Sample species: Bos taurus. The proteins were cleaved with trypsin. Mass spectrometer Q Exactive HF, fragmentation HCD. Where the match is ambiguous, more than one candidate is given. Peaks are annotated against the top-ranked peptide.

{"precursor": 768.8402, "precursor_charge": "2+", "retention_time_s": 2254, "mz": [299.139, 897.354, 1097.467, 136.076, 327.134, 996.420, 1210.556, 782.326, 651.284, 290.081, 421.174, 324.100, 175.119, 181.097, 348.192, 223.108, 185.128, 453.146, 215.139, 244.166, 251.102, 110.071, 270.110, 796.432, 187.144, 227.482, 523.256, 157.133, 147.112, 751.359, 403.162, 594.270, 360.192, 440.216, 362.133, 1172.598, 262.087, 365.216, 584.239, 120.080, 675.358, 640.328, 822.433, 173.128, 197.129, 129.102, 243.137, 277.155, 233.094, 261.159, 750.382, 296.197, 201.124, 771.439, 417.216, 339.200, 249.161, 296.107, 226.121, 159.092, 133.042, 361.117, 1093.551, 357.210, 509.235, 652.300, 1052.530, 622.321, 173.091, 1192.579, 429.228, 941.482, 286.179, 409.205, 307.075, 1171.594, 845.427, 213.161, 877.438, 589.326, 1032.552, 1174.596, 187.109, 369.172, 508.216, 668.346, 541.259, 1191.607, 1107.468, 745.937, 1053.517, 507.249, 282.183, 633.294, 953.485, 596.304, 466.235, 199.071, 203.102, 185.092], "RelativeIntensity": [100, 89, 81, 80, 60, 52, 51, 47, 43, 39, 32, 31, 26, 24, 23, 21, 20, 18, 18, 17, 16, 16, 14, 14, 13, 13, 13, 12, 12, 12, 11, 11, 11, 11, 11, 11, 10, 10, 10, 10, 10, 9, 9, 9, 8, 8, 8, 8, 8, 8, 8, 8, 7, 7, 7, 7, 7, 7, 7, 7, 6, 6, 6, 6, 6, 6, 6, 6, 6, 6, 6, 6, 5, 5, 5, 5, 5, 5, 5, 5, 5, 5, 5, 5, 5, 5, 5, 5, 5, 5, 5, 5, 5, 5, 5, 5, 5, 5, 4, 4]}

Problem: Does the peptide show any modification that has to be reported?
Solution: Yes, the peptide has carbamidomethylation on C12.

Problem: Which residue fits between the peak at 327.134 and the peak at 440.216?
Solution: Taking the difference yields 113.082, in agreement with leucine or isoleucine (L/I), residue mass 113.084.

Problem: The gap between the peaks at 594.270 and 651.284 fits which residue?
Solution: It works out to 57.014, which fits glycine (G) (residue mass 57.021).

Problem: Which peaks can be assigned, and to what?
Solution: 175.119 [y_1 +R], 594.270 [y_5], 651.284 [y_6 +G], 782.326 [y_7 +M], 897.354 [y_8 +D], 996.420 [y_9 +V], 1097.467 [y_10 +T], 1210.556 [y_11 +L], 327.134 [b_2 +YY], 440.216 [b_3 +L], 541.259 [b_4 +T], 640.328 [b_5 +V], 523.256 [b_4-H2O], 622.321 [b_5-H2O], 299.139 [a_2], 173.091 [int TA], 173.128 [int TV-CO], 187.144 [int LT-CO], 197.129 [int LT-H2O], 201.124 [int TV], 215.139 [int LT], 249.161 [int YL-CO], 277.155 [int YL], 403.162 [int VDMG], 133.042 [imm. C(cam)], 136.076 [imm. Y]

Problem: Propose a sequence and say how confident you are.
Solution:
* YYLTVDMGSTAC[+57.0215]R: 99%

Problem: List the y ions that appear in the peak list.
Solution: y1, y5, y6, y7, y8, y9, y10 and y11.